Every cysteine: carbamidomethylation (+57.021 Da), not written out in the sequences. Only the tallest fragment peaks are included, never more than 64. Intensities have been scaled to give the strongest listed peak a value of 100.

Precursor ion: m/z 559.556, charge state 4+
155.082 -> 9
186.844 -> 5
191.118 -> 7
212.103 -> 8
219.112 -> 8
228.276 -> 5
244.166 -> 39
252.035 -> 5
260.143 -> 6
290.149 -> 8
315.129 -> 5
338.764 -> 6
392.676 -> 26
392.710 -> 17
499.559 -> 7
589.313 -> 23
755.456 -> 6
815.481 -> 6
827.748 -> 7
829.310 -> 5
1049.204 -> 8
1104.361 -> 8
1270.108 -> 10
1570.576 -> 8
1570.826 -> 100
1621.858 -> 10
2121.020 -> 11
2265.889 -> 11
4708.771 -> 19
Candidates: {"GPGTAFAFAMKLVELLCGKPK": "90%"}
Matched intensity: 24% | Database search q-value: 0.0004 | Protein: Family C56 non-peptidase homologue (C56 family) (G4VDR4) | Position in protein: 152-172 | Organism: Schistosoma mansoni | Observed mass: 2234.195 Da
Peak identities:
b2 155.082
b3 212.103
y2 244.166
AFA internal 290.149
y5 589.313
y7 815.481

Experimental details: Derived from Schistosoma mansoni. Experimental condition: material: esophageal fragment; time: adult, 45 days after mouse infection. Digestion: trypsin.